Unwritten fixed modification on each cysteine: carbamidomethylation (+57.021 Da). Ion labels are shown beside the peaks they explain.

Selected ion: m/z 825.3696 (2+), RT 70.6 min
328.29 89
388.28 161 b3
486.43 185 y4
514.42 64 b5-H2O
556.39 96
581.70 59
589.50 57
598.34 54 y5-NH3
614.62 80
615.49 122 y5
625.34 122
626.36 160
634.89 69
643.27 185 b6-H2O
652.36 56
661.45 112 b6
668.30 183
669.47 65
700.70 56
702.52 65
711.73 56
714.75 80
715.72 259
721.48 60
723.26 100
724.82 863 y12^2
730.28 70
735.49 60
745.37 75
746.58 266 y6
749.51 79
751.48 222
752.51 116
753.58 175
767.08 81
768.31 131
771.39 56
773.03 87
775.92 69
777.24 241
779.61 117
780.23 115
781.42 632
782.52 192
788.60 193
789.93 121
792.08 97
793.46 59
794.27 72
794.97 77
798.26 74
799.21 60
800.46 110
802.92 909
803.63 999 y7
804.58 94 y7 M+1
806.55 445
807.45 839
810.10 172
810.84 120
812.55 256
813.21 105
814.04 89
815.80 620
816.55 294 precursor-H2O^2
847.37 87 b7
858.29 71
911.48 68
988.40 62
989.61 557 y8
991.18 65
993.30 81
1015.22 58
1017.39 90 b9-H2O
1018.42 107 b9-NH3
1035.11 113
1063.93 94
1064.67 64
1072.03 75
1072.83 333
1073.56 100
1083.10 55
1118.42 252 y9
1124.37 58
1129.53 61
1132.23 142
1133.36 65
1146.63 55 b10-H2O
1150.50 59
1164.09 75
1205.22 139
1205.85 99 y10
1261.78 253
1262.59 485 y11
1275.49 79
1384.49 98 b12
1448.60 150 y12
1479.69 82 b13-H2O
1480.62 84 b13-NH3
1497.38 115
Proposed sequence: NSWGSEWGMEGYIK[Label:13C(6)] (prob. 99%)
Modified residues: a heavy SILAC label on K14
Elemental formula: C68[13C]6H102N18O23S
Bond coverage: 10 of 13
Protein match: Procathepsin L (Ctsl, P06797)
Location: 300-313
Taxon: Mus musculus

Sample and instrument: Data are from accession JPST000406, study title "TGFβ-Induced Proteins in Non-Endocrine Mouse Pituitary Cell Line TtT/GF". Species: Mus musculus. Conditions of this sample: strain: TtT/GF; material: cultured cells; silac mix: vehicle (light) and SB431542 TGFβ receptor I inhibitor (heavy); fraction: fraction 4. Digestion protease: trypsin. What were the spectra measured on? LTQ Orbitrap. MS2 resolution: low (0.5 m/z tolerance).